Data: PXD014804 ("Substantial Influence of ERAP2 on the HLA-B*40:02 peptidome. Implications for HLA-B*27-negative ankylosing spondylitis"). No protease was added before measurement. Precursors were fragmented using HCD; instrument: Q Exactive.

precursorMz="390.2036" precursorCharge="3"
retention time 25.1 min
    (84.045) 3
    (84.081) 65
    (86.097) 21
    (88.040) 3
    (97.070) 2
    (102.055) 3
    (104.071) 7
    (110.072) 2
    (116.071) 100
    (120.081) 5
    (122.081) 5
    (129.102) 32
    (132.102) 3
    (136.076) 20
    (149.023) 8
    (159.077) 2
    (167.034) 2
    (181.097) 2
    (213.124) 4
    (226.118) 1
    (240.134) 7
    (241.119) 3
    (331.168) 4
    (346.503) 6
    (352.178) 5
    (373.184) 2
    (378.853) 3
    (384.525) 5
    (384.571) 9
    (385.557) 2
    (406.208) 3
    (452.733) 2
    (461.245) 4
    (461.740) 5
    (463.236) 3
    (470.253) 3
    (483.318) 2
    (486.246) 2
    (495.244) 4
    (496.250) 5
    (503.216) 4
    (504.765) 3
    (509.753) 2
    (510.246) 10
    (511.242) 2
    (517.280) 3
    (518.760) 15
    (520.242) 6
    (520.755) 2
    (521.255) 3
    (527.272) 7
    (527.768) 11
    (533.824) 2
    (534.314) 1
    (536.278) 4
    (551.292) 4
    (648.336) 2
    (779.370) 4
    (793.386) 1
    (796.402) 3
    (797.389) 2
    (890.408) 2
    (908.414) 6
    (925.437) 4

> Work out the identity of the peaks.
116.071: y1
520.755: y8 2+
520.242: b4
648.336: b5
470.253: b7 2+
527.272: b8 2+
240.134: b2-H2O
241.119: b2-NH3
503.216: b4-NH3
461.245: b7-H2O 2+
461.740: b7-NH3 2+
518.760: b8-NH3 2+
384.525: p-NH3 3+
406.208: int(KYN)
84.045: imm E-H2O
84.081: imm K-NH3
88.040: imm D
102.055: imm E
120.081: imm F
136.076: imm Y
521.255: y8 2+ 13C

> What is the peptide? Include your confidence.
KEFDKKYNP (prob. 0.99)